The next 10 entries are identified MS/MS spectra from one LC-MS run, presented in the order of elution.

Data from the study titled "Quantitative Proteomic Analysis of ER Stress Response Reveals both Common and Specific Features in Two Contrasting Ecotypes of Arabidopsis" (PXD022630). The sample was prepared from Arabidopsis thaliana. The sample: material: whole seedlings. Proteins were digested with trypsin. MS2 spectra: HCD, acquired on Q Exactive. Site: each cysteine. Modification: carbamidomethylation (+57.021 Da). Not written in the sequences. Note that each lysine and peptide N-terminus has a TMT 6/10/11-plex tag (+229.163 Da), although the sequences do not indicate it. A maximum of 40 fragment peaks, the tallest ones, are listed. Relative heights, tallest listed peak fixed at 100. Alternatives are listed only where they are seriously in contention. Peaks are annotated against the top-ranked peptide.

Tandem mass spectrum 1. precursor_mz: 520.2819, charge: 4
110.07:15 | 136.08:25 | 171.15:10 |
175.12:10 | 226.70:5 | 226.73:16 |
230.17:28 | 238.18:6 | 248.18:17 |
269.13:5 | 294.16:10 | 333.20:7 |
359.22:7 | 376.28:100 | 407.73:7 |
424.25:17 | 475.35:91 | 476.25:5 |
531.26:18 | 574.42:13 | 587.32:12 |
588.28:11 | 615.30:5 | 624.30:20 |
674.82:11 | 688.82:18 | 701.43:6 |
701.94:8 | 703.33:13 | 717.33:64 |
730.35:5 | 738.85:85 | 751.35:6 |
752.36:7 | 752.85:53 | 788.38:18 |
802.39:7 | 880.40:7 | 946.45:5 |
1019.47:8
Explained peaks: 376.28 [y1], 475.35 [y2], 238.18 [y2++], 574.42 [y3], 359.22 [b1], 531.26 [b3], 588.28 [b4], 751.35 [b5], 880.40 [b6], 624.30 [b9++], 688.82 [b10++], 717.33 [b11++], 752.85 [b12++], 802.39 [b13++], 1019.47 [b7-NH3], 615.30 [b9-H2O++], 136.08 [Y immonium], 230.17 [cleaved tag]
Possible peptides: {"EGDGYERPNEGAVVK": "99%"}

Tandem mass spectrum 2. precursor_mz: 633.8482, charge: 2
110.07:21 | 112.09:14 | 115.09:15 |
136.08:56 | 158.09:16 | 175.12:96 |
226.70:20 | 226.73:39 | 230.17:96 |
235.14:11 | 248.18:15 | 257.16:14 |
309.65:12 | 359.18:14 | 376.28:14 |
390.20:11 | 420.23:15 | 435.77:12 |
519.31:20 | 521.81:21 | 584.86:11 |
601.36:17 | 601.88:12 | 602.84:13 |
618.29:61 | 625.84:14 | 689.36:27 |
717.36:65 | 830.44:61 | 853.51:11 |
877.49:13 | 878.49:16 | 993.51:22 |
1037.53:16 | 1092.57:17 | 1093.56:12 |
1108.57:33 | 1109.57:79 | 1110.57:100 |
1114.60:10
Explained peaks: 175.12 [y1], 877.49 [y7], 390.20 [b1], 618.29 [b3], 717.36 [b4], 830.44 [b5], 993.51 [b6], 1092.57 [b7], 158.09 [y1-NH3], 257.16 [y2-NH3], 420.23 [y3-NH3], 689.36 [a4], 112.09 [R-NH3 immonium], 136.08 [Y immonium], 230.17 [cleaved tag], 1093.56 [b7 isotope]
Possible peptides: {"CNNVLYVR": "99%"}

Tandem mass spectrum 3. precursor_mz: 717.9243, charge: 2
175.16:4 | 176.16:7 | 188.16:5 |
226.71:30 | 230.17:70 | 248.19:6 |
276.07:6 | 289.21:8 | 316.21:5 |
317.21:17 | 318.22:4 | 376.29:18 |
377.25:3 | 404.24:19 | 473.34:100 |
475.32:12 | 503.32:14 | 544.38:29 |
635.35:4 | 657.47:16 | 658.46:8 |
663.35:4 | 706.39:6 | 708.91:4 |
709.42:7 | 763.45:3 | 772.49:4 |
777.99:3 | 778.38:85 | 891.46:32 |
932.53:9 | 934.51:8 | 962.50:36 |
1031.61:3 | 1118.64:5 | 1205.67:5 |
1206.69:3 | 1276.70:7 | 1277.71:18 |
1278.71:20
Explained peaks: 376.29 [y1], 473.34 [y2], 544.38 [y3], 657.47 [y4], 772.49 [y5], 932.53 [y6], 1031.61 [y7], 1118.64 [y8], 317.21 [b1], 404.24 [b2], 503.32 [b3], 663.35 [b4], 778.38 [b5], 891.46 [b6], 962.50 [b7], 289.21 [a1], 475.32 [a3], 635.35 [a4], 934.51 [a7], 708.91 [parent-H2O++], 276.07 [internal-CD], 230.17 [cleaved tag], 318.22 [b1 isotope], 658.46 [y4 isotope]
Possible peptides: {"SSVCDIAPK": "90%"}

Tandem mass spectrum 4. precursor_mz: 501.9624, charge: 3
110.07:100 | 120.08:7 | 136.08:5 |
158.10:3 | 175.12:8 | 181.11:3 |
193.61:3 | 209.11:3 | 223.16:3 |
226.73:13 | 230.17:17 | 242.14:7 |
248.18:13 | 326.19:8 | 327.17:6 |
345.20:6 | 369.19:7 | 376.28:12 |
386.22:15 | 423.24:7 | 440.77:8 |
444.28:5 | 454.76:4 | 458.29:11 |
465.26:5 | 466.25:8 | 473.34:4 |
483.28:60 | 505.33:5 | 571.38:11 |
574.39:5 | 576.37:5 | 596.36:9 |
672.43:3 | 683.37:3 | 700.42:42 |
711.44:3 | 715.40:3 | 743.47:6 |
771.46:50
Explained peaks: 175.12 [y1], 386.22 [y4], 193.61 [y4++], 483.28 [y5], 242.14 [y5++], 596.36 [y6], 345.20 [b1], 458.29 [b2], 571.38 [b3], 700.42 [b4], 771.46 [b5], 454.76 [b6++], 158.10 [y1-NH3], 369.19 [y4-NH3], 466.25 [y5-NH3], 672.43 [a4], 743.47 [a5], 181.11 [internal-AH-CO], 209.11 [internal-AH], 110.07 [H immonium], 230.17 [cleaved tag]
Possible peptides: {"DLLEAHIPPGGR": "99%"}

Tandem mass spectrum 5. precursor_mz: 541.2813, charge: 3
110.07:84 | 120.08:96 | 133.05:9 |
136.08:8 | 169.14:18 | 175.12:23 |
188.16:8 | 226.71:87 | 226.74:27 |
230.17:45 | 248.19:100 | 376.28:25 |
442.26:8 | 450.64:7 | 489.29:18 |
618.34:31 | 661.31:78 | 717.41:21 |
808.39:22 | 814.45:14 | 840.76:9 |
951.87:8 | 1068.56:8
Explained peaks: 175.12 [y1], 489.29 [y4], 618.34 [y5], 717.41 [y6], 814.45 [y7], 661.31 [b5], 808.39 [b6], 120.08 [F immonium], 230.17 [cleaved tag]
Possible peptides: {"GDSGDFPVEISNR": "99%"}

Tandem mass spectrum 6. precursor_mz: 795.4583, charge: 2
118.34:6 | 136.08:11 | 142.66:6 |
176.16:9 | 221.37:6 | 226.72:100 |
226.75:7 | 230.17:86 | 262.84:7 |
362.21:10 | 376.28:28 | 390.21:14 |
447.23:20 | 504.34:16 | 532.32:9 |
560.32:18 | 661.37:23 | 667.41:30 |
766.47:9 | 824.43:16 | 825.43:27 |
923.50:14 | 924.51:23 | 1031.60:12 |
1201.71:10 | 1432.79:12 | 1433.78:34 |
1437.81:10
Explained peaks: 376.28 [y1], 504.34 [y2], 667.41 [y3], 766.47 [y4], 390.21 [b1], 447.23 [b2], 560.32 [b3], 661.37 [b4], 824.43 [b5], 923.50 [b6], 362.21 [a1], 532.32 [a3], 136.08 [Y immonium], 230.17 [cleaved tag]
Possible peptides: {"CGLTYVYQK": "99%"}

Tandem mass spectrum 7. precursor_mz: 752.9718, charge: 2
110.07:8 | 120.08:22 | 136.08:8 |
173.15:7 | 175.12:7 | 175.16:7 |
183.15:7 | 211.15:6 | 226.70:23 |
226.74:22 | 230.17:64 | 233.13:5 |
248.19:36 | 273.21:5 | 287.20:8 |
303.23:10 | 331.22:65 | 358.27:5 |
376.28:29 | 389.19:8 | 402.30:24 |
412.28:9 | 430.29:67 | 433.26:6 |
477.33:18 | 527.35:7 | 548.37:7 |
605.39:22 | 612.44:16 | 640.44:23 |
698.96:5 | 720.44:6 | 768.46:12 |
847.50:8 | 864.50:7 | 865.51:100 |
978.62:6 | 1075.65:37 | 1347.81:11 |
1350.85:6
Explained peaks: 376.28 [y1], 477.33 [y2], 548.37 [y3], 605.39 [y4], 768.46 [y5], 865.51 [y6], 433.26 [y6++], 1075.65 [y8], 331.22 [b1], 430.29 [b2], 527.35 [b3], 640.44 [b4], 358.27 [y1-H2O], 847.50 [y6-H2O], 412.28 [b2-H2O], 303.23 [a1], 402.30 [a2], 612.44 [a4], 183.15 [internal-PI-CO], 211.15 [internal-PI], 389.19 [internal-PYGA], 136.08 [Y immonium], 230.17 [cleaved tag]
Possible peptides: {"TVPIPYGATK": "99%"}

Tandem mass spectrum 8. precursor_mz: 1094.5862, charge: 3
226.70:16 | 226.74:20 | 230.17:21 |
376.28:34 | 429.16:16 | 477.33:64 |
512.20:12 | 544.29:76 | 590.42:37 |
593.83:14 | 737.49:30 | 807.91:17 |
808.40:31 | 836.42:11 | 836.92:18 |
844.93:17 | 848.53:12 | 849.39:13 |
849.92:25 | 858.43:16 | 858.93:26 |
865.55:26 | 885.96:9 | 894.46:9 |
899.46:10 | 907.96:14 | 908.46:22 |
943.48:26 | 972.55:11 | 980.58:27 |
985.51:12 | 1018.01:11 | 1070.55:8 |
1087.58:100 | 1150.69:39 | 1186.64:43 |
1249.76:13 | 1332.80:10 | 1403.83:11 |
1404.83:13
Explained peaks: 376.28 [y1], 477.33 [y2], 590.42 [y3], 737.49 [y4], 865.55 [y5], 980.58 [y6], 1150.69 [y8], 1249.76 [y9], 972.55 [b6], 1087.58 [b7], 544.29 [b7++], 1186.64 [b8], 593.83 [b8++], 807.91 [b12++], 858.43 [b13++], 907.96 [b14++], 943.48 [b15++], 848.53 [y5-NH3], 1332.80 [y10-CH4SO], 1403.83 [y11-CH4SO], 1070.55 [b7-NH3], 849.92 [b13-NH3++], 429.16 [internal-PCGN], 230.17 [cleaved tag], 808.40 [b12++ isotope], 858.93 [b13++ isotope], 908.46 [b14++ isotope], 1404.83 [y11-CH4SO isotope]
Possible peptides: {"RQETVEDVPCGNTVAM(ox)VGLDQFITK": "99%"}

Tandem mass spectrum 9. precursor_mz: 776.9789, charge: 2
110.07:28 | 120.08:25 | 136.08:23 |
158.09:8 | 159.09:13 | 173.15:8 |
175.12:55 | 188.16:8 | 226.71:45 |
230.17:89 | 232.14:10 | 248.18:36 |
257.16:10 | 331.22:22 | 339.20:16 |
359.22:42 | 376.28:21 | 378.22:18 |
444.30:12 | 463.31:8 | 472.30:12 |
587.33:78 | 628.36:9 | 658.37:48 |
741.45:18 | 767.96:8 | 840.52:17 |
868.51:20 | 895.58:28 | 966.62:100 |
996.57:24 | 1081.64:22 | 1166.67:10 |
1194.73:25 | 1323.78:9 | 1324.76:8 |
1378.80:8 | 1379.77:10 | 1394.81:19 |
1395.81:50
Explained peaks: 175.12 [y1], 444.30 [y4], 895.58 [y8], 966.62 [y9], 1081.64 [y10], 1194.73 [y11], 359.22 [b1], 472.30 [b2], 587.33 [b3], 658.37 [b4], 868.51 [b6], 996.57 [b7], 1166.67 [b9], 1378.80 [b11], 158.09 [y1-NH3], 257.16 [y2-NH3], 331.22 [a1], 767.96 [parent-H2O++], 339.20 [internal-PLQ], 230.17 [cleaved tag]
Possible peptides: {"EIDAPLQIGIVR": "99%"}

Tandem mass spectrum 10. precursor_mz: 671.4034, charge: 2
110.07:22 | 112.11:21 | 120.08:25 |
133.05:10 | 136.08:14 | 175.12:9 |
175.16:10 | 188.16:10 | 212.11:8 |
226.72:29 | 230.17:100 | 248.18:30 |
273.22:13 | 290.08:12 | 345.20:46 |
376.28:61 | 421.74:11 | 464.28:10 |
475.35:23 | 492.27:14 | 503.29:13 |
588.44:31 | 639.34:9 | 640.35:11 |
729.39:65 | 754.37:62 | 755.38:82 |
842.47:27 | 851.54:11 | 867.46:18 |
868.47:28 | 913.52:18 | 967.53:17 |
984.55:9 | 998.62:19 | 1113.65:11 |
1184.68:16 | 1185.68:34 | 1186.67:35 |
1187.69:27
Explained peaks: 376.28 [y1], 475.35 [y2], 588.44 [y3], 345.20 [b1], 492.27 [b2], 639.34 [b3], 754.37 [b4], 867.46 [b5], 464.28 [a2], 120.08 [F immonium], 230.17 [cleaved tag]
Possible peptides: {"DFFDIVK": "99%"}